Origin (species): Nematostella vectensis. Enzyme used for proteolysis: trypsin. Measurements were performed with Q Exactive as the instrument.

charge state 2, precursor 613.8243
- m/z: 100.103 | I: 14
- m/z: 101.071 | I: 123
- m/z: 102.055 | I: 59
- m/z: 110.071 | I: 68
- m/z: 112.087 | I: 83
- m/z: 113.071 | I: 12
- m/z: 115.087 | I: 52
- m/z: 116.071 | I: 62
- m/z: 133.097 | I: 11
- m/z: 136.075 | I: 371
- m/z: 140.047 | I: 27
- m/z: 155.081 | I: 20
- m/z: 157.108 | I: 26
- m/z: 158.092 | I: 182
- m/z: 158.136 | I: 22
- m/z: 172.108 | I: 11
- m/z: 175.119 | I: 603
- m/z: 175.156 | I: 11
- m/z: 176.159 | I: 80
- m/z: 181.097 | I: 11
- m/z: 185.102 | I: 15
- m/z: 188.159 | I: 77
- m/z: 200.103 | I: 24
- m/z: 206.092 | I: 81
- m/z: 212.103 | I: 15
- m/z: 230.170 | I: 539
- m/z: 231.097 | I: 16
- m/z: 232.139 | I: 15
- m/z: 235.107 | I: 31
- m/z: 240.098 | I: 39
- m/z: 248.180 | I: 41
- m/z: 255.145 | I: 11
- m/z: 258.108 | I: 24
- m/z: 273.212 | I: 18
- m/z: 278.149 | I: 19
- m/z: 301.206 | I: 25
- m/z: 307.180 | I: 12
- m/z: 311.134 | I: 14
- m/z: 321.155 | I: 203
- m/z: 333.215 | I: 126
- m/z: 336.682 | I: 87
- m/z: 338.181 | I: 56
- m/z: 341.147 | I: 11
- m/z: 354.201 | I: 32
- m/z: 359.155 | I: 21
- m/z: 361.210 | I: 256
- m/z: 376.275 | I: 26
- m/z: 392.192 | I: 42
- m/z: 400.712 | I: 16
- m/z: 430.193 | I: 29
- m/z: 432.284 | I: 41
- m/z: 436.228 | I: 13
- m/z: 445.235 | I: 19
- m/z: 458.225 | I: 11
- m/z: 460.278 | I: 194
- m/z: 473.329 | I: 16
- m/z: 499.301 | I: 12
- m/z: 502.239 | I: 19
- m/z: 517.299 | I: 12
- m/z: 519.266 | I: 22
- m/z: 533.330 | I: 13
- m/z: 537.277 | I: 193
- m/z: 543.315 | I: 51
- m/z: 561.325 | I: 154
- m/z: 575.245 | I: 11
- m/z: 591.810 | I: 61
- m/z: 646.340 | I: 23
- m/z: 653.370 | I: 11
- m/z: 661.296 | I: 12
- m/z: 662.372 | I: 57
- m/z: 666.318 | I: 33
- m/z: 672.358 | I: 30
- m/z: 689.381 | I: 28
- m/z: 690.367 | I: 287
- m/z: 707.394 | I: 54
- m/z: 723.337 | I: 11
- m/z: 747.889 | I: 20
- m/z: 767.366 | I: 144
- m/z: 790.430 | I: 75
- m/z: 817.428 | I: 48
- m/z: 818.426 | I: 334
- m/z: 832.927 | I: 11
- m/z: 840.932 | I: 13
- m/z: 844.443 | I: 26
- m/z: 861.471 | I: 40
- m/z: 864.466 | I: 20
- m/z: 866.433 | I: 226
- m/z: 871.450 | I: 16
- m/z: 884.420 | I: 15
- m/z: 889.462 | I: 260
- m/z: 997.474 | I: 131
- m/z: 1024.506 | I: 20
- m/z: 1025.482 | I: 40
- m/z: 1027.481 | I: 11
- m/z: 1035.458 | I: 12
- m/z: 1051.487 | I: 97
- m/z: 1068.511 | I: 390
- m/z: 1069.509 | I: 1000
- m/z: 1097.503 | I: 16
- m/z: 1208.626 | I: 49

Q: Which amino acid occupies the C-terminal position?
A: It is arginine (R).

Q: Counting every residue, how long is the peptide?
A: Peptide length = 8 residues.

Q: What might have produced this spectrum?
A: (tmt)-MVTEQAYR
Probability: 0.99
Lower-ranked matches: n/a

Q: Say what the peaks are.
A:
mz,ion
175.119,y1
338.181,y2
537.277,y4
666.318,y5
767.366,y6
866.433,y7
361.210,b1
460.278,b2
561.325,b3
690.367,b4
818.426,b5
889.462,b6
157.108,y1-H2O
158.092,y1-NH3
321.155,y2-NH3
392.192,y3-NH3
519.266,y4-H2O
543.315,b3-H2O
672.358,b4-H2O
871.450,b6-H2O
333.215,a1
432.284,a2
533.330,a3
662.372,a4
790.430,a5
861.471,a6
172.108,int(QA-CO)
200.103,int(QA)
231.097,int(TE)
235.107,int(AY)
240.098,int(EQ-H2O)
258.108,int(EQ)
341.147,int(TEQ-H2O)
359.155,int(TEQ)
430.193,int(TEQA)
458.225,int(VTEQ)
101.071,immonium Q
102.055,immonium E
112.087,immonium R-NH3
136.075,immonium Y
230.170,cleaved tag

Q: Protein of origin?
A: Uncharacterized protein (NEMVEDRAFT_v1g81393, A7RHG4), residues 254 to 261.

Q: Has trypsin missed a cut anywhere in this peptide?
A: The peptide contains none.

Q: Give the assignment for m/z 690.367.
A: m/z 690.367 corresponds to b4, i.e. the first 4 residues (MVTE), charge 1+.